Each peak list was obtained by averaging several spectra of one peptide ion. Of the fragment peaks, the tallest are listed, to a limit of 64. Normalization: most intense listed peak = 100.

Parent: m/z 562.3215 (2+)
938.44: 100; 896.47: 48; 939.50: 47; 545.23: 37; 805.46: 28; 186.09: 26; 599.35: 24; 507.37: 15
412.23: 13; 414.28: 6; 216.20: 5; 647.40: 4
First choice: GKPLELQEPI - weak, 60%
Assignments:
ion	m/z
b2	186.09
b5-H2O	507.37
y5	599.35
y8	938.44
y8 isotope	939.50

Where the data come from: The sample was taken from Plasmodium falciparum. Precursor fragmentation: CID. Low-resolution MS/MS; allow 0.5 m/z on fragment masses.